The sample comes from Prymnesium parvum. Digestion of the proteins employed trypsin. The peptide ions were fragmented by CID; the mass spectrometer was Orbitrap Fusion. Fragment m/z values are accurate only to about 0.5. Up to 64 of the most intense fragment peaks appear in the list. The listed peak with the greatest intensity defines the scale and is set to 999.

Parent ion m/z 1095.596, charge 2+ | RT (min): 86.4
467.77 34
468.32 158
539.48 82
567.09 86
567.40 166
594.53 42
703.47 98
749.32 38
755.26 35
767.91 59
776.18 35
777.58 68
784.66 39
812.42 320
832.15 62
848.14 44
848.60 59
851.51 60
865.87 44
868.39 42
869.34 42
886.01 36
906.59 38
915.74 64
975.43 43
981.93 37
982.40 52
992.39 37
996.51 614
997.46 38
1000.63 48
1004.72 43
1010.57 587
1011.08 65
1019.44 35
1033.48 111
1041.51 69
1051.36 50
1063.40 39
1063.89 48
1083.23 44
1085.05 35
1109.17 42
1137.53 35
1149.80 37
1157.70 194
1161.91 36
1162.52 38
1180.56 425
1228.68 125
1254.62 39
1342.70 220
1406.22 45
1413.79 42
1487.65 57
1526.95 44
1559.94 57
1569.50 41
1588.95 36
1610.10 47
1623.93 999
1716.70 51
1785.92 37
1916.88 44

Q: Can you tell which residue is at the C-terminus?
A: Arginine, written R.

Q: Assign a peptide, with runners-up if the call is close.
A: VVPTAVPLANAM(ox)PPITQAEVR
Assignment confidence: 99%

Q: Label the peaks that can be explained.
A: b5 = 468.32; a6 = 539.48; b6 = 567.40; y6 = 703.47; b8 = 777.58; y15²⁺ = 812.42; b9 = 848.60; y19²⁺ = 996.51; y9 = 1010.57; b11 = 1033.48; y10 = 1157.70; b12 = 1180.56; y11 = 1228.68; y12 = 1342.70; y13 = 1413.79; y14 = 1526.95; b16 = 1588.95; y15 = 1623.93

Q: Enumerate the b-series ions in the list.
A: b5, b6, b8, b9, b11, b12 and b16.

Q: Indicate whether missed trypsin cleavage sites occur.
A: Missed cleavages: none.